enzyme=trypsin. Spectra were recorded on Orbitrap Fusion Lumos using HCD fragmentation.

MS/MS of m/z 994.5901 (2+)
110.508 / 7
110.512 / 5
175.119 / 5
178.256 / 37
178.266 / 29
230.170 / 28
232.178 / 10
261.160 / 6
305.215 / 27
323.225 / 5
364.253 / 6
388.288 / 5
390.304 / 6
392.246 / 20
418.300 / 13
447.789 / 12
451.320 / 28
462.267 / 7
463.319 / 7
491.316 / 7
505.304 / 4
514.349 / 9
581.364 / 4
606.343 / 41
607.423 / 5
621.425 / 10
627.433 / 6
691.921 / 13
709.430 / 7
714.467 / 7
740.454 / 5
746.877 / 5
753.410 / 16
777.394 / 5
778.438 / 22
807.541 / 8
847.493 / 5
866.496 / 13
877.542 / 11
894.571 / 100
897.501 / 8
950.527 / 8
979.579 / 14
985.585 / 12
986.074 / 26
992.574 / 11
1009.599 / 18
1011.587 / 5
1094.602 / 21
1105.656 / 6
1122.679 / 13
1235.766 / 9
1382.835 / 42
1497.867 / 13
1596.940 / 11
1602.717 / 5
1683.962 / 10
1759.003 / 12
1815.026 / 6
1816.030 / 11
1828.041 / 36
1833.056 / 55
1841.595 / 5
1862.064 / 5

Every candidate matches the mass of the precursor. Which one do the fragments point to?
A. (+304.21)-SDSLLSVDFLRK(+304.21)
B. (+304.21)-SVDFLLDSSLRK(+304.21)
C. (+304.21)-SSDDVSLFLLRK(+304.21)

It is B, (+304.21)-SVDFLLDSSLRK(+304.21). Matching b and y ions: 4 for A, 19 for B and 4 for C.

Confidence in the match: 99%
Peaks accounted for: 261.160 [FL internal]; 305.215 [intact tag]; 364.253 [a1]; 392.246 [b1]; 451.320 [y1]; 463.319 [a2]; 491.316 [b2]; 505.304 [y6(2+)]; 606.343 [b3]; 607.423 [y2]; 691.921 [y9(2+)]; 753.410 [b4]; 807.541 [y4]; 866.496 [b5]; 877.542 [y5-NH3]; 894.571 [y5]; 979.579 [b6]; 985.585 [precursor-H2O(2+)]; 986.074 [precursor-NH3(2+)]; 992.574 [y6-NH3]; 1009.599 [y6]; 1094.602 [b7]; 1105.656 [y7-NH3]; 1122.679 [y7]; 1235.766 [y8]; 1382.835 [y9]; 1497.867 [y10]; 1596.940 [y11]